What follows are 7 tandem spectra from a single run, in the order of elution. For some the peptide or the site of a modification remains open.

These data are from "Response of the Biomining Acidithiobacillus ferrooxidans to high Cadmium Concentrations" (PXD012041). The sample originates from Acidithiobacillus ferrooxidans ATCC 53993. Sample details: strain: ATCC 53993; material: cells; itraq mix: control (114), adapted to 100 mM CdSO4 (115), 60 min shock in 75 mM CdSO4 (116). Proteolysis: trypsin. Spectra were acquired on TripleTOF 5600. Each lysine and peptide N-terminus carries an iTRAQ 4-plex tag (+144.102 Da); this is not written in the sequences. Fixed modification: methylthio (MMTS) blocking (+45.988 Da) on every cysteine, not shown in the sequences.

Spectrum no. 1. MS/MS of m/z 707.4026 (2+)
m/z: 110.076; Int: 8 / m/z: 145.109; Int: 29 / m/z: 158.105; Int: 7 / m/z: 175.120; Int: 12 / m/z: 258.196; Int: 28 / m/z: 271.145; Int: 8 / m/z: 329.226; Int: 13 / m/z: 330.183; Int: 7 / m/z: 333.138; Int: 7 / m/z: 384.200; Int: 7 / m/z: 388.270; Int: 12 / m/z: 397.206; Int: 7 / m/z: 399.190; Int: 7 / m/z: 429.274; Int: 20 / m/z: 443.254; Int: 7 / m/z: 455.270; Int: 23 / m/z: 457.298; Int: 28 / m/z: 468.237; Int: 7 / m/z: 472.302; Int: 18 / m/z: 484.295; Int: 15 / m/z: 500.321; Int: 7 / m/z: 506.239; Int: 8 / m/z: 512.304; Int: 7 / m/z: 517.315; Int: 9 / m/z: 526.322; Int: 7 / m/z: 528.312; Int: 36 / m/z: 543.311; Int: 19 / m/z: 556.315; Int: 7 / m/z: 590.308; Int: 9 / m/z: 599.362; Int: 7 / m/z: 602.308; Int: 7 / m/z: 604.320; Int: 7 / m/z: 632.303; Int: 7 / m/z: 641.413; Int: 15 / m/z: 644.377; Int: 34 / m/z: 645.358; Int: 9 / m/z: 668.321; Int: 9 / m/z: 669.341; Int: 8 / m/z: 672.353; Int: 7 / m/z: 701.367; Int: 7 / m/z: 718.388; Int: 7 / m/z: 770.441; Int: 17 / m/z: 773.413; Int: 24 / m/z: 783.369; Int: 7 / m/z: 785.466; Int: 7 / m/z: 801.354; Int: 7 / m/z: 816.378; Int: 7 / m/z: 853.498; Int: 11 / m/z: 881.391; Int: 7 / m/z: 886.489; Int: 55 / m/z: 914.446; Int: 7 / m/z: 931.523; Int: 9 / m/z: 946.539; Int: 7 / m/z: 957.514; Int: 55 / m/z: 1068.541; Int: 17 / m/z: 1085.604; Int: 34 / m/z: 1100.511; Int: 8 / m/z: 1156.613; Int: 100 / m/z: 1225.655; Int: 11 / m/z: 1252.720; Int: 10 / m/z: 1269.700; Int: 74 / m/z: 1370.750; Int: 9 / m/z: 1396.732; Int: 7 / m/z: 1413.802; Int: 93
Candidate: IAQALETAPVTR (99%)
Precursor error: -14.3 ppm | Share of listed intensity explained: 41% | Bond coverage: 7 of 11 | Stretches of unproven order: T7-T11
Peak assignments: 175.12 (y1), 644.38 (y6), 773.41 (y7), 886.49 (y8), 1085.60 (y10), 543.31 (y10 2+), 1156.61 (y11), 258.20 (b1), 329.23 (b2), 457.30 (b3), 641.41 (b5), 770.44 (b6), 455.27 (y4-NH3), 853.50 (b7-H2O), 399.19 (ETAP internal), 145.11 (whole tag)

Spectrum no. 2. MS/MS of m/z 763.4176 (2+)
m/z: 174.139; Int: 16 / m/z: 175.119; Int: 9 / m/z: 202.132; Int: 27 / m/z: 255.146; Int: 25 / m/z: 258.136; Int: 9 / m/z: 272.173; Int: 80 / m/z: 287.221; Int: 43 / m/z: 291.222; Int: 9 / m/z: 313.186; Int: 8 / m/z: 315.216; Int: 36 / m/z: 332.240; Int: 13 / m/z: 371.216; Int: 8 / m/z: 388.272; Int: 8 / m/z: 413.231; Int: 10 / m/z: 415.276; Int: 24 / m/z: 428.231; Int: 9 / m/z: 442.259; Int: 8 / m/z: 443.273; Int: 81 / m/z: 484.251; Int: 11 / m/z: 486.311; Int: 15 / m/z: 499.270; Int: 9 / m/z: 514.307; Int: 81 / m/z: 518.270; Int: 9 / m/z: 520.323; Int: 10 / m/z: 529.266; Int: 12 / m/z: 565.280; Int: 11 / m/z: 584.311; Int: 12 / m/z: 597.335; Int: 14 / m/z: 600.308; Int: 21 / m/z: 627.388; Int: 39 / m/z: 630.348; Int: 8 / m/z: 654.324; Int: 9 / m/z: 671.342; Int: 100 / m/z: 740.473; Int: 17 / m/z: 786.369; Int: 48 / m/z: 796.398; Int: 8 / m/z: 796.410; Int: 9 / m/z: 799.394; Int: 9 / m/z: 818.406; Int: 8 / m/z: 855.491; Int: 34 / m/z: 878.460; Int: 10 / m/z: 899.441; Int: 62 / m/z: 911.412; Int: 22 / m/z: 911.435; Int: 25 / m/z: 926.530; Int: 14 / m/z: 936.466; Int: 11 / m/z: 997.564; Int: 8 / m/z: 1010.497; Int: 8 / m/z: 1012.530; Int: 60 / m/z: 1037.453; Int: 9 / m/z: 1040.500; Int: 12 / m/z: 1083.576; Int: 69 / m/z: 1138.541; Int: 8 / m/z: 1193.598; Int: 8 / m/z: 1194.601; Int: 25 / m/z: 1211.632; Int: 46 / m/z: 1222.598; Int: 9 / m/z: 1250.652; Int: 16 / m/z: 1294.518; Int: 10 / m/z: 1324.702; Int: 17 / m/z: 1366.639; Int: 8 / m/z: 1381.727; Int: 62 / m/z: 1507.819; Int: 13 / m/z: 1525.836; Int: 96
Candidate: GIQALLDAAGAEPR (99%)
Precursor error: -11.5 ppm | Share of listed intensity explained: 73% | Bond coverage: 11 of 13 | Stretches of unproven order: G10-E12
Peak assignments: 175.12 (y1), 272.17 (y2), 529.27 (y5), 600.31 (y6), 671.34 (y7), 786.37 (y8), 899.44 (y9), 1012.53 (y10), 1083.58 (y11), 1211.63 (y12), 1324.70 (y13), 202.13 (b1), 315.22 (b2), 443.27 (b3), 514.31 (b4), 627.39 (b5), 740.47 (b6), 855.49 (b7), 926.53 (b8), 997.56 (b9), 255.15 (y2-NH3), 654.32 (y7-NH3), 1193.60 (y12-H2O), 1194.60 (y12-NH3), 174.14 (a1), 287.22 (a2), 415.28 (a3), 486.31 (a4), 1525.84 (prec), 313.19 (IQA internal)

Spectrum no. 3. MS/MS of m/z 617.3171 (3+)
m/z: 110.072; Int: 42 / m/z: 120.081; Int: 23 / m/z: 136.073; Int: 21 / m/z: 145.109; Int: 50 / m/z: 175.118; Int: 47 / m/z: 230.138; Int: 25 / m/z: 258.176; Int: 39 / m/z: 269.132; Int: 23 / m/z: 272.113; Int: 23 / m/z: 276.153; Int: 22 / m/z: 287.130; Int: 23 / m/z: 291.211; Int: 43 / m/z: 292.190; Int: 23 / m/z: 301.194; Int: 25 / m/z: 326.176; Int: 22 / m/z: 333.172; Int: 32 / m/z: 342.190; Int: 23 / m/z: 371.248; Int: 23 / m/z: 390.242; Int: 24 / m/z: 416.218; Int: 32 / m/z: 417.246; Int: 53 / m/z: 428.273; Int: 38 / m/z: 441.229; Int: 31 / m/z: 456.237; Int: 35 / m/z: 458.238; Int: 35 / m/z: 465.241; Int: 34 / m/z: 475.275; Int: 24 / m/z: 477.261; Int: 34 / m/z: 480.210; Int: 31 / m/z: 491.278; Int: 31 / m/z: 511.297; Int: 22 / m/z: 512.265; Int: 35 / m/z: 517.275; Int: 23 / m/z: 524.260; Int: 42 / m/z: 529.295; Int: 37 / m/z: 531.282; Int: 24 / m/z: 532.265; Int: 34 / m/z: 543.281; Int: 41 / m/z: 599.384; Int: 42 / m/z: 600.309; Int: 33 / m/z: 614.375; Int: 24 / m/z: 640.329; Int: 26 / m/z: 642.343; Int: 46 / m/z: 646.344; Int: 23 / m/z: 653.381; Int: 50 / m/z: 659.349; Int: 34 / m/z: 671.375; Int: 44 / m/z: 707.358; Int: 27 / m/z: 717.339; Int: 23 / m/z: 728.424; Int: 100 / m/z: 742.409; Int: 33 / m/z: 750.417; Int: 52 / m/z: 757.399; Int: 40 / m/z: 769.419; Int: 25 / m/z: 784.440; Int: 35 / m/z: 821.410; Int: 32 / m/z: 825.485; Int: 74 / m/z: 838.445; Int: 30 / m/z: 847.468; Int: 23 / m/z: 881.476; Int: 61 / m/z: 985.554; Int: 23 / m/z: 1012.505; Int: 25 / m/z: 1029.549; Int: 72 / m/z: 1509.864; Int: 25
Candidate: MGM[Oxidation]ILDMPLRDIER (98%)
Precursor error: -4.7 ppm | Share of listed intensity explained: 25% | Bond coverage: 7 of 13 | Stretches of unproven order: I4-D6, M7-R10, I12-E13
Peak assignments: 175.12 (y1), 417.25 (y3), 532.27 (y4), 1029.55 (y8), 276.15 (b1), 333.17 (b2), 480.21 (b3), 821.41 (b6), 287.13 (y2-NH3), 784.44 (y6-NH3), 881.48 (y7-NH3), 1012.51 (y8-NH3), 529.30 (b4-CH4SO), 145.11 (whole tag)

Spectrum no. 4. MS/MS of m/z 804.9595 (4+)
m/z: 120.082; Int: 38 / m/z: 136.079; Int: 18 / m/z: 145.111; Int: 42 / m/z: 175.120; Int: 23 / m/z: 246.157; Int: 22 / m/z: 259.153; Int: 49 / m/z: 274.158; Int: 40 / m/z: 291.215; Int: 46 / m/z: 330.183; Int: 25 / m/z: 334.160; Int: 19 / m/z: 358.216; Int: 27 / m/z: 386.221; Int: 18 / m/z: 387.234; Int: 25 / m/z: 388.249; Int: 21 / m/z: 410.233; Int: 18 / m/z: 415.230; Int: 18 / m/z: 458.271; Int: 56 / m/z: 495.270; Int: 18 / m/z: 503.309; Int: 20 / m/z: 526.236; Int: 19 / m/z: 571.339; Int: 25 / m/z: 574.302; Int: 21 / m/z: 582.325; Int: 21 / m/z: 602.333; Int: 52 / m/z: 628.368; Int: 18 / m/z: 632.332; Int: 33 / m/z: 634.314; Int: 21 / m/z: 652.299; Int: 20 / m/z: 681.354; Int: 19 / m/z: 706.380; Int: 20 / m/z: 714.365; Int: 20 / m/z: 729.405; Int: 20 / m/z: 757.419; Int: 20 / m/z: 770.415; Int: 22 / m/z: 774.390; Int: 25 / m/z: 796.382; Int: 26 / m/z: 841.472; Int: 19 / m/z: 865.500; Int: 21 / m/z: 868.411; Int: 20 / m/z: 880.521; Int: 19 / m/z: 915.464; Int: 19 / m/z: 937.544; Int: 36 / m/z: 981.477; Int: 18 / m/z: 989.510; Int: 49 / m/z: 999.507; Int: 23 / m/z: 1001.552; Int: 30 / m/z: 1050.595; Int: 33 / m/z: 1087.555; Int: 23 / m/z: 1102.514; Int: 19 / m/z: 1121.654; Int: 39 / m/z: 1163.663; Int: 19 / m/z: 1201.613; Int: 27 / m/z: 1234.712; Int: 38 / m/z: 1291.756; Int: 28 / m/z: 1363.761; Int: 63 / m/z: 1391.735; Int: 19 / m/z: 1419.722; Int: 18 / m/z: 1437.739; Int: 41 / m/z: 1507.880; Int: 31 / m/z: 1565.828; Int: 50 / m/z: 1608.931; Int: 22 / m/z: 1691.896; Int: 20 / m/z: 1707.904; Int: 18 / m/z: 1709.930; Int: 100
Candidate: ELALGTLLARPLDPPLARPYSFVYQK (60%)
Peak assignments: 291.22 (y1), 582.33 (y3), 1709.93 (y13), 387.23 (b2), 458.27 (b3), 628.37 (b5), 1507.88 (b13), 1691.90 (y13-H2O), 246.16 (a1), 120.08 (Imm-F)

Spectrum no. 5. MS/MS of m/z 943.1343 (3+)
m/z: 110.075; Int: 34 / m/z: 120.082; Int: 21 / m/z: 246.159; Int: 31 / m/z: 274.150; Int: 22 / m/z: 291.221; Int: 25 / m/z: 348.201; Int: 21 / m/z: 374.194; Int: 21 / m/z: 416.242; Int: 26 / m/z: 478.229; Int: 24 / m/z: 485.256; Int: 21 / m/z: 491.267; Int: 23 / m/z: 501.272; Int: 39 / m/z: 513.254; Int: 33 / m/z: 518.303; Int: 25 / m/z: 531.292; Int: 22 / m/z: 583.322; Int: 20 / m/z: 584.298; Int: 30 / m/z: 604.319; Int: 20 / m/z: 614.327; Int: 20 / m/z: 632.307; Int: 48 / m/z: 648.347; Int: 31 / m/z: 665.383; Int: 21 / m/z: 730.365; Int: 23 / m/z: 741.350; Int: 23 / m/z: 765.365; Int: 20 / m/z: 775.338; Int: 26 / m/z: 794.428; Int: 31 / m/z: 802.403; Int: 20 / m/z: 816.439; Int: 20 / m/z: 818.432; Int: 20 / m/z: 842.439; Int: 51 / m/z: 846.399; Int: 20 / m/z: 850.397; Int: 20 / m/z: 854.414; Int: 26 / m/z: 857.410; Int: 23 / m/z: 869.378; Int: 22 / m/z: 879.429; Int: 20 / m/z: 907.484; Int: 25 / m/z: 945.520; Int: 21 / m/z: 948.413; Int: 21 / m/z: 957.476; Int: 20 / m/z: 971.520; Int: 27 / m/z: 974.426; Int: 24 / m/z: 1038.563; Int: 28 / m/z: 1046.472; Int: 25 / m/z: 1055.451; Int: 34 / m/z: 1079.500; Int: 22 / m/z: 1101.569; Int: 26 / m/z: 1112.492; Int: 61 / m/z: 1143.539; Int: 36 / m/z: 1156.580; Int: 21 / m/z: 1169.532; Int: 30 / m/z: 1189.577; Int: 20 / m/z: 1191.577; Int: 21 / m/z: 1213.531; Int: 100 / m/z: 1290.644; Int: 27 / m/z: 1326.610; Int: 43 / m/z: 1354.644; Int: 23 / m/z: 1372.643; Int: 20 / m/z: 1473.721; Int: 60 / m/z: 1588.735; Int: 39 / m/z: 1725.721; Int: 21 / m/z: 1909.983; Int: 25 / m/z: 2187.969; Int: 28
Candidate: ELNMPIIM[Oxidation]HDFLTGGFCANTGLAR (90%)
Precursor error: +12.8 ppm | Share of listed intensity explained: 37% | Bond coverage: 11 of 23 | Stretches of unproven order: L2-N3, P5-I6, I7-H9, G15-L22, A23-R24
Peak assignments: 246.16 (y2), 1055.45 (y10), 1112.49 (y11), 1213.53 (y12), 1326.61 (y13), 1473.72 (y14), 1588.74 (y15), 274.15 (b1), 501.27 (b3), 632.31 (b4), 842.44 (b6), 1354.64 (b10), 614.33 (y6-NH3), 1038.56 (b8-CH4SO), 1290.64 (b10-CH4SO), 604.32 (a4), 120.08 (Imm-F)

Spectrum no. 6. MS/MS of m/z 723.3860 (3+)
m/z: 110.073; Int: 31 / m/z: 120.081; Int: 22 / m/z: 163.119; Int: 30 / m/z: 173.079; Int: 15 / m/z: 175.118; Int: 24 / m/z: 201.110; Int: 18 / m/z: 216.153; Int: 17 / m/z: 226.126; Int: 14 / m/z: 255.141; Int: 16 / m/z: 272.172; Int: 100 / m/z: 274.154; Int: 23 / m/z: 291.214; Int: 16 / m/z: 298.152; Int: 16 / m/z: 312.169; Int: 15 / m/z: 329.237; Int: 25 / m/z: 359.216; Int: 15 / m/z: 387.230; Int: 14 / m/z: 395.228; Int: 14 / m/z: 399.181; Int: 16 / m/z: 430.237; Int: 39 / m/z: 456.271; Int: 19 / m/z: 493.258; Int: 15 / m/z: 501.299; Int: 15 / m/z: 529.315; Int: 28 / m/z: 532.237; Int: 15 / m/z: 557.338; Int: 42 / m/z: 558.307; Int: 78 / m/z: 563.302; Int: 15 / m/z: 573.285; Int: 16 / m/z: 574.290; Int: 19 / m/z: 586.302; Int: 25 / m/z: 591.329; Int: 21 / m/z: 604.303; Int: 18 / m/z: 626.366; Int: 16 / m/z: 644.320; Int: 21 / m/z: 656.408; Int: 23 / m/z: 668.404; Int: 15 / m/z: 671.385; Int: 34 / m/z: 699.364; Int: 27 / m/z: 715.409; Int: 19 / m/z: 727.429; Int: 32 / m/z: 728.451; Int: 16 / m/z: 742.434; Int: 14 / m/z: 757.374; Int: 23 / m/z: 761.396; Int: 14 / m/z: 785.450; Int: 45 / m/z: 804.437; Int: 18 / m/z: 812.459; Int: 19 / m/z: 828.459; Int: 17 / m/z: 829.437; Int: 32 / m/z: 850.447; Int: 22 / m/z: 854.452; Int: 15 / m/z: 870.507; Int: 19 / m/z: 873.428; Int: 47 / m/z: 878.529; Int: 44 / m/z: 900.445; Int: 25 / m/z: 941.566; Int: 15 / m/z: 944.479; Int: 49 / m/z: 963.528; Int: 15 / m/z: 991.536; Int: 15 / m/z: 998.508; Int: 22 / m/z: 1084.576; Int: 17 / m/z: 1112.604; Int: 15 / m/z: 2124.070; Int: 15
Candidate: VADQISDAILDAILAQDPR (99%)
Precursor error: -11.3 ppm | Share of listed intensity explained: 30% | Bond coverage: 10 of 18 | Stretches of unproven order: V1-D3, S6-D7, D11-A12, A15-D17
Peak assignments: 175.12 (y1), 272.17 (y2), 586.30 (y5), 812.46 (y7), 998.51 (y9), 430.24 (b3), 558.31 (b4), 671.39 (b5), 873.43 (b7), 944.48 (b8), 255.14 (y2-NH3)

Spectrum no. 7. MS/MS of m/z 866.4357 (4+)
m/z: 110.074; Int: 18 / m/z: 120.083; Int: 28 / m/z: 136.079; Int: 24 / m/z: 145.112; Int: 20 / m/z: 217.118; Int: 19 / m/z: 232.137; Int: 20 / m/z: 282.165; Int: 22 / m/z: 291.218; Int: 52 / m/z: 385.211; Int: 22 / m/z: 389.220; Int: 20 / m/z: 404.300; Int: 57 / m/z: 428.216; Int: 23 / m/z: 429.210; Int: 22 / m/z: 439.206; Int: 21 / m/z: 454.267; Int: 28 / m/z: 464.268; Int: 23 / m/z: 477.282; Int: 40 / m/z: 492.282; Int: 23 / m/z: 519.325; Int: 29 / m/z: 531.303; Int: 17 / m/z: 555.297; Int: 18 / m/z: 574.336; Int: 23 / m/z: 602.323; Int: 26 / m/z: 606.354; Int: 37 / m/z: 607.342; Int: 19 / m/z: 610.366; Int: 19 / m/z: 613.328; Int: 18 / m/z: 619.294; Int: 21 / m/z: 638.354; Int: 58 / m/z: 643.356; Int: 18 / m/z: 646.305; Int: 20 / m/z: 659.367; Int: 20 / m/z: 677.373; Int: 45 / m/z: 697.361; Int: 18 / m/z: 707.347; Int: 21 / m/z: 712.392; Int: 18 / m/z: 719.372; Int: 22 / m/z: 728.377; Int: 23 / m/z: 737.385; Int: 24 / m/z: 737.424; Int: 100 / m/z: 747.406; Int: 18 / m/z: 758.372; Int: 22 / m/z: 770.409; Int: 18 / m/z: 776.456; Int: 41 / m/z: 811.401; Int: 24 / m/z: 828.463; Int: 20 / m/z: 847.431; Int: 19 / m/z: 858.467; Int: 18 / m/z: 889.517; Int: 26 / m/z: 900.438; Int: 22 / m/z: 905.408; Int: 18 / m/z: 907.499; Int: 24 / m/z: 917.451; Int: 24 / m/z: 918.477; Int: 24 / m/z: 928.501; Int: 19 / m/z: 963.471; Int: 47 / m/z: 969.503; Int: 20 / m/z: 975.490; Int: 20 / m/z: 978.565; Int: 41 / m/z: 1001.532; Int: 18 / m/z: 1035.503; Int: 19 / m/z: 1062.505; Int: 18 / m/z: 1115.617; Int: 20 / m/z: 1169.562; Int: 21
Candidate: EPGPIVIGAMAGASCFGPAYEYAMIVASDLK (90%)
Precursor error: +4.3 ppm | Share of listed intensity explained: 33% | Bond coverage: 9 of 30 | Stretches of unproven order: E1-G3, P4-I5, I7-A9, M10-I25, V26-A27
Peak assignments: 291.22 (y1), 404.30 (y2), 519.33 (y3), 606.35 (y4), 776.46 (y6), 428.22 (b3), 638.35 (b5), 737.42 (b6), 978.57 (b9), 659.37 (y5-H2O), 889.52 (b8-H2O), 610.37 (a5), 120.08 (Imm-F), 136.08 (Imm-Y)